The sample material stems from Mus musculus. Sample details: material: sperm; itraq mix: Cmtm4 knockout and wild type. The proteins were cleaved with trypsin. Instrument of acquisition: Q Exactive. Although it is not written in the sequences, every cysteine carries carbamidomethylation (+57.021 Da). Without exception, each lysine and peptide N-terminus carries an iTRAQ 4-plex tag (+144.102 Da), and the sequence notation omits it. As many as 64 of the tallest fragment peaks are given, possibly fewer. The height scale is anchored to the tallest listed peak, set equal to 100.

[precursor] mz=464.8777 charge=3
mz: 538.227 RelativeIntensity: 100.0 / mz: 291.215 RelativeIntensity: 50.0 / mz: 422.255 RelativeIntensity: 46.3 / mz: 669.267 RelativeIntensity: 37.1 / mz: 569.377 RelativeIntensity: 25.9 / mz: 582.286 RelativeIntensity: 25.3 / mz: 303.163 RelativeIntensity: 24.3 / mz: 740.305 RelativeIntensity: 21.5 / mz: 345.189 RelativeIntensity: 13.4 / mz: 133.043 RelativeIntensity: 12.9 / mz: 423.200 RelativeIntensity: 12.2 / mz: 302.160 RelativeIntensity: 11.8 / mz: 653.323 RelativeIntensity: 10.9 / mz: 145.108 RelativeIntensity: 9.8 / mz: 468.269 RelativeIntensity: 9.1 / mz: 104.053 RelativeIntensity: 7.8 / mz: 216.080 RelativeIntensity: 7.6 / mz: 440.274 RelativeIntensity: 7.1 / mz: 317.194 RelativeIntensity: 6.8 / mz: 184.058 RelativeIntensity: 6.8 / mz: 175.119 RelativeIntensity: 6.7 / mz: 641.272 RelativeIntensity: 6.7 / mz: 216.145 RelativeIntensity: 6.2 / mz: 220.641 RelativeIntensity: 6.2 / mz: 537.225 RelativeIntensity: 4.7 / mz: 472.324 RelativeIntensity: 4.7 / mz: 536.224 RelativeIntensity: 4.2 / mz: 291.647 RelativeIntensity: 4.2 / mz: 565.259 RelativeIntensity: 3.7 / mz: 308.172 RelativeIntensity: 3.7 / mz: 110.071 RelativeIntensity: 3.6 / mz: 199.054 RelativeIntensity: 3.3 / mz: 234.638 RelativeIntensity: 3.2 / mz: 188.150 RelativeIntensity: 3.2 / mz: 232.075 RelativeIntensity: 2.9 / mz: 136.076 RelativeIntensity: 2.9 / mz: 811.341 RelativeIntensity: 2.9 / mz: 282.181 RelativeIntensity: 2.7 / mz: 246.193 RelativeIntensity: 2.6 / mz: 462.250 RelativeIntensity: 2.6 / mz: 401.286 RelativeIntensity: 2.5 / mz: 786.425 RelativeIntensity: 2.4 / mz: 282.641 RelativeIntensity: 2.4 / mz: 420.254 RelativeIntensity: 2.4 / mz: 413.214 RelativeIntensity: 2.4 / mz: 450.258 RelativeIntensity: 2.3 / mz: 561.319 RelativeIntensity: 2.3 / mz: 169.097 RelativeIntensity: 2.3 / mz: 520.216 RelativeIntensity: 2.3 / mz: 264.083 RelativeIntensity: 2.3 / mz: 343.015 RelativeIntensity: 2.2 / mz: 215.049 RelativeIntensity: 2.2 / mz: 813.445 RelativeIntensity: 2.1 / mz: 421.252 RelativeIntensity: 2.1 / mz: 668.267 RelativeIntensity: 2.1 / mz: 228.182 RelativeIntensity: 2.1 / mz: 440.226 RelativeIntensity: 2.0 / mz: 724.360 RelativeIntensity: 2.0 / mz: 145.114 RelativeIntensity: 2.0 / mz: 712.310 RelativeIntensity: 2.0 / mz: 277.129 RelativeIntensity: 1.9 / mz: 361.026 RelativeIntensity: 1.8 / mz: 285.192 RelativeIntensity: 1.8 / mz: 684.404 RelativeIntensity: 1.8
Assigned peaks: y1 at 291.215, y2 at 422.255, y3 at 582.286, y3++ at 291.647, y4 at 653.323, y5 at 724.360, b1 at 308.172, b2 at 423.200, b3 at 538.227, b4 at 669.267, b5 at 740.305, b6 at 811.341, y3-NH3 at 565.259, b3-H2O at 520.216, a4 at 641.272, a5 at 712.310, internal AC at 232.075, immonium M at 104.053, immonium C(cam) at 133.043, immonium Y at 136.076, whole tag at 145.108
Top hit: YDDMAACMK
Match confidence: 99%
Elemental formula: C52[13C]6H93N13[15N]2O18S3 | Error: -1.0 ppm | Intensity explained: 63% | Bond coverage: 8 of 8